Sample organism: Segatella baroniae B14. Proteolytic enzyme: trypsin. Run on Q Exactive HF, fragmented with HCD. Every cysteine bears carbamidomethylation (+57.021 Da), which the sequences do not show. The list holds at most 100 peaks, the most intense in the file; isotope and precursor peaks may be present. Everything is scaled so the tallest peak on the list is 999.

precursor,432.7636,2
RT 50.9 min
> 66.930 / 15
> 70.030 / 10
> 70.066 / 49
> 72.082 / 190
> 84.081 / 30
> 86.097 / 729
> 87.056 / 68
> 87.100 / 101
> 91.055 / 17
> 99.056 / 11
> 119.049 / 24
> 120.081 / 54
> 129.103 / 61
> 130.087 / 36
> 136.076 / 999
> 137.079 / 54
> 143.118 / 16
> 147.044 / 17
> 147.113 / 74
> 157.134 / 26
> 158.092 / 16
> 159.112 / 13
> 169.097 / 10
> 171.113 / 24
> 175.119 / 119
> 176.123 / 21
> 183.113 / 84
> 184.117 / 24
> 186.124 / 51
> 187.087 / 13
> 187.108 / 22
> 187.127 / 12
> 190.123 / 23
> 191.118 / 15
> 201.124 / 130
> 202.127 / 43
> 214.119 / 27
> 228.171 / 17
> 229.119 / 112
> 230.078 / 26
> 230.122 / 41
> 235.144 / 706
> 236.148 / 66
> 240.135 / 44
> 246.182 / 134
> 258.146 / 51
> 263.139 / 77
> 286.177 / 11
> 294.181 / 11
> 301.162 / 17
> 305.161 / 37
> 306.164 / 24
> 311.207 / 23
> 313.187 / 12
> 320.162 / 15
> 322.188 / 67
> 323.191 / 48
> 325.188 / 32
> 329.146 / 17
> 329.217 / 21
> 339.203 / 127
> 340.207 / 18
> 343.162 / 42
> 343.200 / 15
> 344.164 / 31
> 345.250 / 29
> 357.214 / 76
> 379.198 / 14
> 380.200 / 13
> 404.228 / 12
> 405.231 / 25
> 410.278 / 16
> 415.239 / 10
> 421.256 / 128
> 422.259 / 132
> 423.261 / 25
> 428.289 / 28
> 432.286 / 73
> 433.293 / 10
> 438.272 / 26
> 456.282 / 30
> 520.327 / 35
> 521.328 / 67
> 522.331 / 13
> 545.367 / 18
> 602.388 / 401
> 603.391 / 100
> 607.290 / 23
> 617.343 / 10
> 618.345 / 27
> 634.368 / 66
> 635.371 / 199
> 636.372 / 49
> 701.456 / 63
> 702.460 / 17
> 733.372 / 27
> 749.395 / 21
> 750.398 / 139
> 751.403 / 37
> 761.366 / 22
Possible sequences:
- YVGISVVK - high, 99%
Mods: none
Elemental formula: C41H69N9O11
Theoretical neutral mass: 863.5117 Da
Mass error: +1.1 ppm
Bond coverage: 6 of 7
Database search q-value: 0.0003
Protein: non-reducing end alpha-L-arabinofuranosidase (PBR_2496, D8DZD6)
What each peak is: 72.082 imm. V, 84.081 imm. K-NH3, 86.097 imm. L/I, 87.100 imm. L/I 13C, 129.103 y1-H2O, 130.087 y1-NH3, 136.076 imm. Y, 137.079 imm. Y 13C, 143.118 internal GI-CO, 147.113 y1, 159.112 internal SV-CO, 169.097 internal SV-H2O, 171.113 internal GI, 183.113 internal IS-H2O, 184.117 internal IS-H2O 13C, 187.108 internal SV, 201.124 internal IS, 202.127 internal IS 13C, 228.171 y2-H2O, 235.144 a2, 236.148 a2 13C, 240.135 internal GIS-H2O, 246.182 y2, 258.146 internal GIS, 263.139 b2, 286.177 internal SVV, 320.162 b3, 345.250 y3, 357.214 internal VGIS, 415.239 b4-H2O, 545.367 y5, 602.388 y6, 603.391 y6 13C, 701.456 y7, 702.460 y7 13C
Likely co-fragmented peptide: LDNVVFR, charge 2, m/z 431.74; its peaks: 175.119 y1, 229.119 b2, 322.188 y2, 343.162 b3, 421.256 y3, 520.327 y4, 634.368 y5, 749.395 y6